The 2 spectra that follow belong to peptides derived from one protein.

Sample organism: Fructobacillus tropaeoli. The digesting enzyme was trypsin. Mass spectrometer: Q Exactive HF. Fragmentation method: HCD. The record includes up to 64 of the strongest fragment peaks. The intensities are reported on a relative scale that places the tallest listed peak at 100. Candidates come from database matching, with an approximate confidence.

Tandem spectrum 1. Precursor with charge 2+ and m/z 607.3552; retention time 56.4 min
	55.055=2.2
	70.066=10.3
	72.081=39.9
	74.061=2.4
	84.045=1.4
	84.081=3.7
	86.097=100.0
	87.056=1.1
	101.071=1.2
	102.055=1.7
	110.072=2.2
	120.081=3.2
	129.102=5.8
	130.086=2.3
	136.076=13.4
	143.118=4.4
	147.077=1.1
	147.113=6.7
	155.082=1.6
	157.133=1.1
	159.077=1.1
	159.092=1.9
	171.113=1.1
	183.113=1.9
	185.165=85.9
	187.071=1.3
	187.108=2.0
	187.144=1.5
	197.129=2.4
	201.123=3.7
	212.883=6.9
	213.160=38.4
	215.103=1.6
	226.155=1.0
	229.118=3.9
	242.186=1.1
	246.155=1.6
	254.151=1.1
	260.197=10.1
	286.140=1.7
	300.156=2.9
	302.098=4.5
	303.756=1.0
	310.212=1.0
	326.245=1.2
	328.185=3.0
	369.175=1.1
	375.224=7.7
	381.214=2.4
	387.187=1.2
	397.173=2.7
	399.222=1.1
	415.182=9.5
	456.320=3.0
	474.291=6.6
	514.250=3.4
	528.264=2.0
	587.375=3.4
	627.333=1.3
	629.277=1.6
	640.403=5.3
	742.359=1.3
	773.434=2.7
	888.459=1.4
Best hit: LVLDGEIVDLK
Assignment confidence: 0.99
Other candidates: none found
Annotated peaks: {"y1+ +K": 147.11, "y2+ +L": 260.20, "y3+ +D": 375.22, "y4+ +V": 474.29, "y5+ +I": 587.38, "y7+ +GE": 773.43, "y8+ +D": 888.46, "b2+ +LV": 213.16, "b3+ +L": 326.25, "b6+ +DGE": 627.33, "y1-H2O+": 129.10, "y1-NH3+": 130.09, "y2-H2O+": 242.19, "a2+": 185.17, "int GE-CO": 159.08, "int GE": 187.07, "int VD-CO": 187.11, "int LD-CO": 201.12, "int VD": 215.10, "int LD": 229.12, "int LDG": 286.14, "int GEI": 300.16, "int DGE": 302.10, "int VLD": 328.19, "int GEIV": 399.22, "int LDGE": 415.18, "imm V": 72.08, "imm E-H2O": 84.05, "imm K-NH3": 84.08, "imm L/I": 86.10, "imm E": 102.06}

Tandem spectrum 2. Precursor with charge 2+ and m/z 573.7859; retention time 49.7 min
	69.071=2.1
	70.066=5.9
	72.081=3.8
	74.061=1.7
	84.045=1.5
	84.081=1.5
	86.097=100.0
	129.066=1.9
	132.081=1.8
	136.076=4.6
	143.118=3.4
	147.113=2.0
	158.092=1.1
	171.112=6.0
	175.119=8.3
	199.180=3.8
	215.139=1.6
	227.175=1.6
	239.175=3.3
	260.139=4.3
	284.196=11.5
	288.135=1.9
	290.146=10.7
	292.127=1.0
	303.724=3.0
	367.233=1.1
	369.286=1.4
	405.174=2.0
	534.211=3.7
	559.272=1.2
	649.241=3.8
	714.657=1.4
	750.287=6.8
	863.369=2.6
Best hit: LGILTDEDDR
Assignment confidence: 0.99
Other candidates: none found
Annotated peaks: {"y1+ +R": 175.12, "y2+ +D": 290.15, "y3+ +D": 405.17, "y4+ +E": 534.21, "y5+ +D": 649.24, "y6+ +T": 750.29, "y7+ +L": 863.37, "b2+ +LG": 171.11, "b3+ +I": 284.20, "y1-NH3+": 158.09, "a2+": 143.12, "int IL-CO": 199.18, "int LT": 215.14, "int IL": 227.18, "imm T": 74.06, "imm E-H2O": 84.05, "imm L/I": 86.10}

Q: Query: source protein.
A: P-type Ca(2+) transporter (pacL, A0A3F3H4F5).

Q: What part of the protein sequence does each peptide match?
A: LVLDGEIVDLK (344-354), LGILTDEDDR (561-570).

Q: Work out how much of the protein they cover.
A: The protein has 892 residues and they cover 21 of them (2%).